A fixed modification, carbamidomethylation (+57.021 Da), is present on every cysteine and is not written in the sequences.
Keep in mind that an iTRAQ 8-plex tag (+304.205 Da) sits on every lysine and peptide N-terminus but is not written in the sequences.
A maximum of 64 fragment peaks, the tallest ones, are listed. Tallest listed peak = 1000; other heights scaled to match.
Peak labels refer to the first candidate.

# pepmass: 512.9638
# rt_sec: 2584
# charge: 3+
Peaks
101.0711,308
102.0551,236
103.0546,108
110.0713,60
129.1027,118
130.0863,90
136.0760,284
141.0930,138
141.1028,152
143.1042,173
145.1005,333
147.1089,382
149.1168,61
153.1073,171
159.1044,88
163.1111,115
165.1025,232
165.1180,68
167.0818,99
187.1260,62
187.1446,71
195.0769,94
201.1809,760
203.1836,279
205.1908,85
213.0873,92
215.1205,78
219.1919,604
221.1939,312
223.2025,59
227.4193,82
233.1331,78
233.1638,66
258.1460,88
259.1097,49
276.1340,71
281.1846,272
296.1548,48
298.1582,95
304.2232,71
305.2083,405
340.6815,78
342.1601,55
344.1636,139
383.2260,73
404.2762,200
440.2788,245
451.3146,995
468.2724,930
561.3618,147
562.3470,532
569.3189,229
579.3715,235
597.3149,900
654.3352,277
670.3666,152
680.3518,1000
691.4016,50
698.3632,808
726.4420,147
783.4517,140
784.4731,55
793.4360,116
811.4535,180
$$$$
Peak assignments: 451.3146 -> y1 +K; 579.3715 -> y2 +Q; 726.4420 -> y3 +F; 468.2724 -> b1 +Y; 597.3149 -> b2 +E; 698.3632 -> b3 +T; 811.4535 -> b4 +L; 561.3618 -> y2-H2O; 562.3470 -> y2-NH3; 680.3518 -> b3-H2O; 793.4360 -> b4-H2O; 440.2788 -> a1; 569.3189 -> a2; 670.3666 -> a3; 783.4517 -> a4; 276.1340 -> int(FQ); 101.0711 -> immonium Q; 102.0551 -> immonium E; 136.0760 -> immonium Y; 305.2083 -> intact tag
Proposed peptide: YETLFQK
Confidence: 0.99
Alternatives: none
Chemical formula: C58[13C]14H113N15[15N]2O19 | Calculated mass: 1535.8809 Da | Explained intensity: 55% | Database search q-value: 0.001 | Order taken from the database: none

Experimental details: In terms of species, the sample is from Capra hircus. Recorded for this sample: strain: Anhui white goat; material: ovary; itraq mix: prepubertal and pubertal ovaries. Proteins were subjected to digestion with trypsin. The instrument used was Q Exactive HF.